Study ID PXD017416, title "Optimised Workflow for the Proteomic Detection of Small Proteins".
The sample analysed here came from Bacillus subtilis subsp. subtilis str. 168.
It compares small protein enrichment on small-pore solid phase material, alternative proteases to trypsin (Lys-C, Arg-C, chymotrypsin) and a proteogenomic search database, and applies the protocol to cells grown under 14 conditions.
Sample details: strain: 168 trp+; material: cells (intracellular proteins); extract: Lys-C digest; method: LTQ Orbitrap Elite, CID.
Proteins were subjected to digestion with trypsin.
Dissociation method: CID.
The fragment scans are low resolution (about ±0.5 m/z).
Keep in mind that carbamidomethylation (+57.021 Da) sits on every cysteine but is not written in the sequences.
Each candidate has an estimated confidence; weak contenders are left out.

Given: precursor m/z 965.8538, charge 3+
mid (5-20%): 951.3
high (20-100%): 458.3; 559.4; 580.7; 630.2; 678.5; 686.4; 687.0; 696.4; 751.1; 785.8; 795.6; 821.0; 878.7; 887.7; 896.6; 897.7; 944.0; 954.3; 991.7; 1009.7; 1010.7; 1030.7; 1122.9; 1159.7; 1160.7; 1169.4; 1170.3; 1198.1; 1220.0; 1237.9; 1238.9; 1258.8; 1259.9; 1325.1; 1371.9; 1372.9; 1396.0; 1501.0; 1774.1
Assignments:
458.3 → y4
559.4 → y5
580.7 → b10²⁺
630.2 → b11²⁺
678.5 → y6-H2O
686.4 → b12²⁺
696.4 → y6
751.1 → b13²⁺
785.8 → b14-H2O²⁺
795.6 → y7
821.0 → b15-H2O²⁺
878.7 → b16-H2O²⁺ or y8-H2O
887.7 → b16²⁺
896.6 → y8
897.7 → y8 13C
944.0 → b17²⁺
991.7 → y9-H2O or b18-H2O²⁺
1009.7 → y9
1010.7 → y9 13C
1030.7 → b9
1122.9 → y10
1159.7 → b10
1160.7 → b10 13C
1169.4 → b21²⁺
1220.0 → b22²⁺
1237.9 → y11
1238.9 → y11 13C
1258.8 → b11
1259.9 → b11 13C
1325.1 → b24²⁺
1371.9 → b12
1372.9 → b12 13C
1396.0 → y13
1501.0 → b13
1774.1 → b16
Peptide candidates:
1) (+26.02)-IGVNSRTFEEVLESADIITVHTPLTK | about even